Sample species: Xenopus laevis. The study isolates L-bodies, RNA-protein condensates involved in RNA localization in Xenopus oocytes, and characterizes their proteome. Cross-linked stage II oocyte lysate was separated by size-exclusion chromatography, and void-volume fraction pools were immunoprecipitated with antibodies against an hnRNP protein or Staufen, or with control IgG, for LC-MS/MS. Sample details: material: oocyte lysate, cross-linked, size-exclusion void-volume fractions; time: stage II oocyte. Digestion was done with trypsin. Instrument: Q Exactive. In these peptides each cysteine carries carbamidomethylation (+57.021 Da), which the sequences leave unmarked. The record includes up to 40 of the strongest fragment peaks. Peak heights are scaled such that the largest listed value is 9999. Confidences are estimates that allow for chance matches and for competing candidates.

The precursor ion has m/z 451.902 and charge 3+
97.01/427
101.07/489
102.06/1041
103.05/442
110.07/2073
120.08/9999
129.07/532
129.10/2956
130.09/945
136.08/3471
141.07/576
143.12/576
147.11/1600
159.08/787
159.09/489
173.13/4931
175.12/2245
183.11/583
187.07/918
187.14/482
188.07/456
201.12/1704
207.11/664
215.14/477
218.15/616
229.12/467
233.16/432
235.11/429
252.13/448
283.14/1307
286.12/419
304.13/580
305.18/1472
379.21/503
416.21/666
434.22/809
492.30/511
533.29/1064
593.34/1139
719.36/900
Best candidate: SLFSSIGEVESAK (99%)
Elemental formula: C59H96N14O22; Monoisotopic mass: 1352.6824 Da; Intensity explained: 65%; Backbone bonds with an ion: 7 of 12; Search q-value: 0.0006; Precursor neutral mass: 1352.684 Da; Order taken from the database: S1-L2, F3-I6, G7-E8
Peak assignments:
97.01/427 ?
101.07/489 ?
102.06/1041 E immonium
103.05/442 ?
110.07/2073 ?
120.08/9999 F immonium
129.07/532 ?
129.10/2956 y1-H2O
130.09/945 y1-NH3
136.08/3471 ?
141.07/576 internal SA-H2O
143.12/576 ?
147.11/1600 y1
159.08/787 internal SA
159.09/489 ?
173.13/4931 a2
175.12/2245 ?
183.11/583 b2-H2O
187.07/918 internal GE
187.14/482 ?
188.07/456 ?
201.12/1704 b2
207.11/664 internal FS-CO
215.14/477 ?
218.15/616 y2
229.12/467 internal EV
233.16/432 ?
235.11/429 internal FS
252.13/448 ?
283.14/1307 ?
286.12/419 ?
304.13/580 ?
305.18/1472 y3
379.21/503 ?
416.21/666 y4-H2O
434.22/809 y4
492.30/511 ?
533.29/1064 y5
593.34/1139 ?
719.36/900 y7